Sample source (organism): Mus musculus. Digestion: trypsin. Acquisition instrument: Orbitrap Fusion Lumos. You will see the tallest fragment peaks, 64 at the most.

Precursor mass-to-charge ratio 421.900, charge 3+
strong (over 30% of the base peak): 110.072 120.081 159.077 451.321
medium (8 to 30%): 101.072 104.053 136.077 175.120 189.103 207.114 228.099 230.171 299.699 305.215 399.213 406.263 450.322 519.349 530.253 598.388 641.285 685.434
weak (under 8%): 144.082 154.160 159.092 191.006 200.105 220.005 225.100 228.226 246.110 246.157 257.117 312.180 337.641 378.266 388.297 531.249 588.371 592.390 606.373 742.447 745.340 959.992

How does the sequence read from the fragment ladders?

Precursor m/z 421.900 at 3+ works out to 1262.678 Da neutral mass.

y series | from C-terminus | start H2O + H+ (19.018):
y1 175.120: +156.102 = R
y2 312.180: +137.060 = H
y3 399.213: +87.033 = S
y4 530.253: +131.040 = M
y6 745.340: +215.087 = a gap, perhaps N + T, or Q + S
From the end of the y ladder to the whole peptide (MH+): 518.35 = a gap, perhaps L/I + T, after taking off the terminal +304.21

b ladder from the N-terminus, baseline proton = 1.007:
b1 406.263: +405.256 = T with the terminal +304.21
b2 519.349: +113.086 = L/I
b3 606.373: +87.024 = S

Between the cleavages of b 606.373 and y 530.253, by the precursor mass: 128.07 = Q

Match: (+304.21)-TLSQMSHR, calculated mass 1262.673 Da. The mass differences alone cannot distinguish L from I.

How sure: almost certain, 99%
Fragment matches:
101.07,imm Q
104.05,imm M
110.07,imm H
175.12,y1
257.12,y4-NH3^2+
305.22,cleaved tag
312.18,y2
378.27,a1
399.21,y3
406.26,b1
519.35,b2
530.25,y4
588.37,b3-H2O
606.37,b3
641.29,y5-NH3
745.34,y6